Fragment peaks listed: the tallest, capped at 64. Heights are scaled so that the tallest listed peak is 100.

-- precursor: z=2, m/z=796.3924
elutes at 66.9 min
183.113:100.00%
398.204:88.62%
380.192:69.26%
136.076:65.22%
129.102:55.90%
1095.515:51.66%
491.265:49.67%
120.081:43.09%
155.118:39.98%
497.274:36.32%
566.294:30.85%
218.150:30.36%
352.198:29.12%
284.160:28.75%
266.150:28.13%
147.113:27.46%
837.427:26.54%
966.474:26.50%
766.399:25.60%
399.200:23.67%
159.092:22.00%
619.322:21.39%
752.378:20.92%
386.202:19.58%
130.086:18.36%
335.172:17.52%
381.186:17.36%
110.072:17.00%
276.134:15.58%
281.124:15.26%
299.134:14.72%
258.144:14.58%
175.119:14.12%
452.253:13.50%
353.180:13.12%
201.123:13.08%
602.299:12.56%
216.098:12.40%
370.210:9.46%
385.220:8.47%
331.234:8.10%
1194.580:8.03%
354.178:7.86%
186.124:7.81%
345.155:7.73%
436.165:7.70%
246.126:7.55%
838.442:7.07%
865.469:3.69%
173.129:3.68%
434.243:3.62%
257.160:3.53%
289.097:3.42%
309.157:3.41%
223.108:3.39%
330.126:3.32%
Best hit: (+26.02)-VGTNVEEAFQC(+57.02)IAK (confidence 0.90)
Modified residues: an acetaldehyde adduct on the N-terminus and carbamidomethylation on C11
Calculated mass: 1590.7712 Da
Error: -0.6 ppm
Protein match: Ras-related protein RABG3f (RABG3F, Q9LS94)
Protein positions: 161-174
Neutral mass: 1590.770 Da
Order not fixed by the main ion series: V1-G2
Marked peaks:
147.11 y1
218.15 y2
331.23 y3
491.27 y4
619.32 y5
766.40 y6
837.43 y7
966.47 y8
1095.52 y9
1194.58 y10
183.11 b2
284.16 b3
398.20 b4
497.27 b5
129.10 y1-18
130.09 y1-17
201.12 y2-17
602.30 y5-17
266.15 b3-18
380.19 b4-18
155.12 a2
370.21 a4
216.10 int. TN
276.13 int. FQ
289.10 int. QC(+57.02)
436.17 int. FQC(+57.02)
120.08 immonium F

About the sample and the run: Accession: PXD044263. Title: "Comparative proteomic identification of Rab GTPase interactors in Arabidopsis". The sample material stems from Arabidopsis thaliana. Sample conditions: strain: Col-0; material: roots; treatment: naphthyl acetic acid; dose: 5 µM; time: 3 days after treatment (17 days growth); medium: 0.3x Murashige and Skoog, 1% sucrose, liquid; extract: anti-GFP co-immunoprecipitation of crosslinked microsomes. Proteolysis: trypsin. Which instrument? Q Exactive.